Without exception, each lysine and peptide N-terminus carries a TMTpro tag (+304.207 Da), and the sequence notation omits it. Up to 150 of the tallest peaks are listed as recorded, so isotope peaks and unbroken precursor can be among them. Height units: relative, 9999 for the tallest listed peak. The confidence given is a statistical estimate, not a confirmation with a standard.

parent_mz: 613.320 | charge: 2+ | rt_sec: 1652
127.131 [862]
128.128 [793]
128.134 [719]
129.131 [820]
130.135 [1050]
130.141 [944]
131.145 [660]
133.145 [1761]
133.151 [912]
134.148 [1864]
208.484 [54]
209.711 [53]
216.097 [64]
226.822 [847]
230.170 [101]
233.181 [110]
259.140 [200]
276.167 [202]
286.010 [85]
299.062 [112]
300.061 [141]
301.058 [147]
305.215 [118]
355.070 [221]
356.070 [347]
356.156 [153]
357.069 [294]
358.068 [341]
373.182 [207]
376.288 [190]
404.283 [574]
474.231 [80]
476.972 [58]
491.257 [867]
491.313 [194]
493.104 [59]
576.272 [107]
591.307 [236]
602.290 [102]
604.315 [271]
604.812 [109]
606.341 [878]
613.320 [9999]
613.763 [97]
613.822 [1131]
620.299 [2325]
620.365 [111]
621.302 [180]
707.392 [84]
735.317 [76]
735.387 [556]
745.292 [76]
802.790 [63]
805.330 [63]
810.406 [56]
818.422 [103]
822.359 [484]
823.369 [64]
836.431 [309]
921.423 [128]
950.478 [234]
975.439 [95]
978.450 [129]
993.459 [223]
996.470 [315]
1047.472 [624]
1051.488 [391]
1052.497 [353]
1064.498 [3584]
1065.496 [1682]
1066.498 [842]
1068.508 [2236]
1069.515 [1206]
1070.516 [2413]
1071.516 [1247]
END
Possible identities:
- VSDETNTR: 99%
Modified residues: only the fixed ones; Formula: C43[13C]7H85N13[15N]2O20; Calculated monoisotopic mass: 1224.6271 Da; Backbone bonds with an ion: 6 of 7; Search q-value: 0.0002; Measured neutral mass: 1224.625 Da; Order taken from the database: T7-R8
Fragment matches: reporter ion (127.13); reporter ion (128.13); reporter ion (128.13); reporter ion (129.13); reporter ion (130.14); reporter ion (130.14); reporter ion (131.15); reporter ion (133.15); reporter ion (133.15); reporter ion (134.15); y2-NH3 (259.14); y2 (276.17); cleaved tag (305.22); y3-NH3 (373.18); a1 (376.29); b1 (404.28); y4-NH3 (474.23); y4 (491.26); b2 (491.31); y5-H2O (602.29); p-H2O 2+ (604.32); p-H2O 2+ isotope (604.81); b3 (606.34); p 2+ (613.32); p 2+ isotope (613.82); y5 (620.30); y5 isotope (621.30); a4 (707.39); b4 (735.39); y7-NH3 (805.33); b5-H2O (818.42); y7 (822.36); y7 isotope (823.37); b5 (836.43); b6 (950.48)

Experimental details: Species: Bdellovibrio bacteriovorus HD100. Sample conditions: strain: HD100 and K-12 MG1655; material: cell pellet; genotype: wild type; medium: Ca/HEPES buffer. The proteins had been digested by trypsin. Mass spectrometer used: Orbitrap Fusion Lumos.